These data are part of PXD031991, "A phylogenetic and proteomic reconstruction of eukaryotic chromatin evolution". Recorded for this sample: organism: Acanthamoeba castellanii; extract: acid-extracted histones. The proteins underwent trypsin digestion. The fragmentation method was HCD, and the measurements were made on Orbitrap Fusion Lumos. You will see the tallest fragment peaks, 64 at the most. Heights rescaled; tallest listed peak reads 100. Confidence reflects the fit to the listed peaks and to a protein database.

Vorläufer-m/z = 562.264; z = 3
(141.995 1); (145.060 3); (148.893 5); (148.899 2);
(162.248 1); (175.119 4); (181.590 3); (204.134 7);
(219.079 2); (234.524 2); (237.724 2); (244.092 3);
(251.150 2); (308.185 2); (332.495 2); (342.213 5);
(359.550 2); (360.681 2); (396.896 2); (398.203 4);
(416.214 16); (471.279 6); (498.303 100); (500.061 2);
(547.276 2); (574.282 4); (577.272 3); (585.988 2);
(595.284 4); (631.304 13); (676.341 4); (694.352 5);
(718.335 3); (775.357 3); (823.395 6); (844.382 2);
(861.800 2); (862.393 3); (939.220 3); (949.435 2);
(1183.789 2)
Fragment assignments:
- y2 +GK, 204.134
- y4 +PD, 416.214
- y7 +SGA, 631.304
- y8 +S, 718.335
- y9 +G, 775.357
- y10 +S, 862.393
- b3 +DGA, 244.092
- b6 +LHT, 595.284
- b7 +V, 694.352
- b8 +E, 823.395
- y4-18, 398.203
- y10-18, 844.382
- b6-18, 577.272
- b7-18, 676.341
- b10-18, 949.435
- a2, 145.060
Peptide candidates:
#1 DGALHTVESGSSGAPDGK (60%)
#2 DGALHTVESGSGGTPDGK (30%)
More than one peptide fits the precursor and some of the fragments.
Precursor neutral mass: 1683.770 Da